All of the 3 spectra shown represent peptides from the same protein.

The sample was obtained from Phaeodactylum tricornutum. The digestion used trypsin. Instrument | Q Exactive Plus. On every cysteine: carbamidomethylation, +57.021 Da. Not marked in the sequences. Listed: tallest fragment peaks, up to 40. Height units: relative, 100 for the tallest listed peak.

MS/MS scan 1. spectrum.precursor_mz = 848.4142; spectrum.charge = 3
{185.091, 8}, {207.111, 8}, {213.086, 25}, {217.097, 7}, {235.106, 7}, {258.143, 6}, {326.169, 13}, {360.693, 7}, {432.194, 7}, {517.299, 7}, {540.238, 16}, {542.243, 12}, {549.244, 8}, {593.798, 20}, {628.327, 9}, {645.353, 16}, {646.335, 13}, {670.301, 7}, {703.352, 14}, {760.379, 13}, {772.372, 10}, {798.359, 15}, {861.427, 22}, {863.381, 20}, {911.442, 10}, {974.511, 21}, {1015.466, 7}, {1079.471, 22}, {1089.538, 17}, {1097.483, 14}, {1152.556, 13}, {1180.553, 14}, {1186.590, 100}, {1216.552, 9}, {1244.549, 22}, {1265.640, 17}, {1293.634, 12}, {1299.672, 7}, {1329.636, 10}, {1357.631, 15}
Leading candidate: M[Oxidation]RLTQGCFSFLPDLTDQQIEK
Confidence in the match: 99%
What each peak is: 185.091 (internal PD-CO) | 207.111 (internal FS-CO) | 213.086 (internal PD) | 217.097 (internal FS-H2O) | 235.106 (internal FS) | 258.143 (y2-H2O) | 326.169 (internal LPD) | 432.194 (b7²⁺) | 517.299 (y4) | 540.238 (b9-H2O²⁺) | 542.243 (internal PDLTD) | 549.244 (b9²⁺) | 593.798 (y10²⁺) | 645.353 (y5) | 646.335 (b5) | 670.301 (internal PDLTDQ) | 703.352 (b6) | 760.379 (y6) | 861.427 (y7) | 863.381 (b7) | 974.511 (y8) | 1079.471 (b9-H2O) | 1089.538 (y9) | 1097.483 (b9) | 1180.553 (b10-CH4SO) | 1186.590 (y10) | 1216.552 (a10) | 1244.549 (b10) | 1293.634 (b11-CH4SO) | 1299.672 (y11) | 1329.636 (a11) | 1357.631 (b11)

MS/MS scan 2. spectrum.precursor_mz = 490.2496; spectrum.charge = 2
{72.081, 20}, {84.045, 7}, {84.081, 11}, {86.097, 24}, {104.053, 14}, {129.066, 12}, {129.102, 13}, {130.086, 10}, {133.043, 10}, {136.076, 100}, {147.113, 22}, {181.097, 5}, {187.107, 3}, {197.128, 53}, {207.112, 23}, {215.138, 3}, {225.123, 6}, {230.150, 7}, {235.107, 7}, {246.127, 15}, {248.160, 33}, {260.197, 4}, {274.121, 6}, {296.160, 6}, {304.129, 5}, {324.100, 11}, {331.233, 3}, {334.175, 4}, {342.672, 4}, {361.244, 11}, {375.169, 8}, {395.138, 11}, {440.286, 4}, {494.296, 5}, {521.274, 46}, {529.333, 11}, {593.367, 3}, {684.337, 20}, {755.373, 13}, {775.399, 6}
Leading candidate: [Gln->pyro-Glu]-QIAYCITK
Confidence in the match: 99%
What each peak is: 84.045 (a1) | 84.081 (immonium K-NH3) | 86.097 (immonium L/I) | 129.102 (y1-H2O) | 130.086 (y1-NH3) | 133.043 (immonium C(cam)) | 136.076 (immonium Y) | 147.113 (y1) | 197.128 (a2) | 207.112 (b2-H2O) | 215.138 (internal IT) | 225.123 (b2) | 230.150 (y2-H2O) | 235.107 (internal AY) | 246.127 (internal CI-CO) | 248.160 (y2) | 274.121 (internal CI) | 296.160 (b3) | 324.100 (internal YC) | 342.672 (y5²⁺) | 361.244 (y3) | 375.169 (internal CIT) | 395.138 (internal AYC) | 521.274 (y4) | 684.337 (y5) | 755.373 (y6)

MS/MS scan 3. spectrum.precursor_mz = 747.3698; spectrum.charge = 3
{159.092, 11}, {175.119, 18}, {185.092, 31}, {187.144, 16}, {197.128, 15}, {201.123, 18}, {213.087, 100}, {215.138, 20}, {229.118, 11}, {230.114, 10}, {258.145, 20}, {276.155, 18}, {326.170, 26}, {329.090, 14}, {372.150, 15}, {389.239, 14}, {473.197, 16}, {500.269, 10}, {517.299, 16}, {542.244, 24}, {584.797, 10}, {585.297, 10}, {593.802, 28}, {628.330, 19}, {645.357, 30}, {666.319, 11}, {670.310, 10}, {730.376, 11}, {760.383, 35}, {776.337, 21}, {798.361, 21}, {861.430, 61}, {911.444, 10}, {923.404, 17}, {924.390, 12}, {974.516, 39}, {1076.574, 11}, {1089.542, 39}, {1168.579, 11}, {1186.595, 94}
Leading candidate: LTQGCFSFLPDLTDQQIEK
Confidence in the match: 99%
What each peak is: 185.092 (internal PD-CO) | 187.144 (a2) | 197.128 (b2-H2O) | 201.123 (internal DL-CO) | 213.087 (internal PD) | 215.138 (b2) | 229.118 (internal DL) | 230.114 (internal TQ) | 258.145 (y2-H2O) | 276.155 (y2) | 326.170 (b3-NH3) | 372.150 (internal DQQ) | 389.239 (y3) | 473.197 (internal TDQQ) | 500.269 (y4-NH3) | 517.299 (y4) | 542.244 (b5-H2O) | 584.797 (y10-H2O²⁺) | 585.297 (y10-H2O²⁺ M+1) | 593.802 (y10²⁺) | 628.330 (y5-NH3) | 645.357 (y5) | 760.383 (y6) | 776.337 (b7-H2O) | 861.430 (y7) | 923.404 (b8-H2O) | 924.390 (b8-NH3) | 974.516 (y8) | 1089.542 (y9) | 1168.579 (y10-H2O) | 1186.595 (y10)

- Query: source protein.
  Multifunctional fusion protein (rbcS, Q9TK51).

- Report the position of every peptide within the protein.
  MRLTQGCFSFLPDLTDQQIEK (1-21), LTQGCFSFLPDLTDQQIEK (3-21), QIAYCITK (22-29).

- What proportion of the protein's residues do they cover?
  29 of its 139 residues (21%).